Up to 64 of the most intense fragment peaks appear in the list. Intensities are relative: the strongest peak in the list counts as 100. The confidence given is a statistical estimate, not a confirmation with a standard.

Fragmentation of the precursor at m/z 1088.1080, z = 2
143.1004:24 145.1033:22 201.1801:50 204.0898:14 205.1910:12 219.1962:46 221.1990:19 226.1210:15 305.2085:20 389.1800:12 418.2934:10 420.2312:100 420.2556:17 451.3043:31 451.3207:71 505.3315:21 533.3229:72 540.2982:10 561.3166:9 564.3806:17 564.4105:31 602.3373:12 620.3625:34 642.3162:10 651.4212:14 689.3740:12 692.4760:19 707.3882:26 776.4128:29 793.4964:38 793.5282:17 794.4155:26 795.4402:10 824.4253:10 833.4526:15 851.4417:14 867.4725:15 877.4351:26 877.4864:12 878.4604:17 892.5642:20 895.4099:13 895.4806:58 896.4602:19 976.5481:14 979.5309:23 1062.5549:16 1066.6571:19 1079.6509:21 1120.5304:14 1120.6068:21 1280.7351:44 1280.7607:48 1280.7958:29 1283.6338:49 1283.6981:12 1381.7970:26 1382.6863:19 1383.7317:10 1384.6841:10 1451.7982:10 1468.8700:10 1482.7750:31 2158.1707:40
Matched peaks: 451.3207 [y1], 564.4105 [y2], 793.4964 [y4], 892.5642 [y5], 1280.7607 [y8], 1381.7970 [y9], 420.2312 [b1], 533.3229 [b2], 620.3625 [b3], 707.3882 [b4], 794.4155 [b5], 895.4806 [b6], 1283.6338 [b9], 1382.6863 [b10], 1451.7982 [y10-NH3], 602.3373 [b3-H2O], 689.3740 [b4-H2O], 776.4128 [b5-H2O], 505.3315 [a2], 867.4725 [a6], 389.1800 [PQY internal]
Interpretation: (+304.21)-DISSSTPQYVTQIK(+304.21)
How sure: high
Modified residues: an iTRAQ 8-plex tag on the N-terminus and an iTRAQ 8-plex tag on K14 | Monoisotopic mass: 2174.2044 Da | Precursor mass error: -1.4 ppm | Matched intensity: 47% | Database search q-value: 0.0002 | Observed mass: 2174.201 Da

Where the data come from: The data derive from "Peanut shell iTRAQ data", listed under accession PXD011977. The sample was obtained from Arachis hypogaea. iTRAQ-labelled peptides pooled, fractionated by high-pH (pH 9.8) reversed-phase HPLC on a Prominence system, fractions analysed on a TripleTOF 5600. The sample: run type: fraction series; material: shell; extract: high-pH reversed-phase peptide fraction; itraq channels: mixed treatment conditions. The proteins were cleaved with trypsin. Measurements were performed with TripleTOF 5600 as the instrument.